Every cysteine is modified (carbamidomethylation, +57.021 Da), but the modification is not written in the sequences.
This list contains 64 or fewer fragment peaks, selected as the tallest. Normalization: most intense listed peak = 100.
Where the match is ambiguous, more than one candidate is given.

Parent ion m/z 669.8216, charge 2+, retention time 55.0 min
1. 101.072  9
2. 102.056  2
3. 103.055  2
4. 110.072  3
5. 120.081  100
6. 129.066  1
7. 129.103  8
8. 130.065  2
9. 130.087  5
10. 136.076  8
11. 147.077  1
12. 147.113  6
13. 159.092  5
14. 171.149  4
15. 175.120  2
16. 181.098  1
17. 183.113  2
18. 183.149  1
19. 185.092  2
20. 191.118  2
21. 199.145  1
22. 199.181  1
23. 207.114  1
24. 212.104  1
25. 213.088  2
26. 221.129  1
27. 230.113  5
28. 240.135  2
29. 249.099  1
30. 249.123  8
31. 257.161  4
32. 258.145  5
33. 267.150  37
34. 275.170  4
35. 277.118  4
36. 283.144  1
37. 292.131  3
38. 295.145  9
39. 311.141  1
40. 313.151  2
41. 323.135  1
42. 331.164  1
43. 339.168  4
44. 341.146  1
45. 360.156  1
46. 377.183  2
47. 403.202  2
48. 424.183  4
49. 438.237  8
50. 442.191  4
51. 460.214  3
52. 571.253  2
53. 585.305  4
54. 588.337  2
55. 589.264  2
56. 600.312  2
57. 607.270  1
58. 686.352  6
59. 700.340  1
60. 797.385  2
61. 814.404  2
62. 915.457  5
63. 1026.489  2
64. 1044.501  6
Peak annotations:
101.072	Q immonium
102.056	E immonium
120.081	F immonium
129.103	y1-18
130.087	y1-17
136.076	Y immonium
147.113	y1
212.104	TQ-18 internal
221.129	TF-28 internal
230.113	TQ internal
249.123	TF internal
257.161	y2-18
258.145	y2-17
267.150	a2
275.170	y2
277.118	FE internal
283.144	FY-28 internal
292.131	YQ internal
295.145	b2
311.141	FY internal
313.151	TQT-18 internal
331.164	TQT internal
377.183	QTF internal
424.183	b3
438.237	y3
585.305	y4
686.352	y5
797.385	y6-17
814.404	y6
915.457	y7
1026.489	y8-18
1044.501	y8
Likeliest peptide: FFETQTFYQK (99%)
Chemical formula: C65H87N13O18
Precursor error: -0.4 ppm
Intensity explained: 80%
Cleavages seen: 8 of 9
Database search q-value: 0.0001
Order taken from the database: none

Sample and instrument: The peptides result from digestion with trypsin. Fragmentation was carried out by HCD, with Q Exactive as the instrument.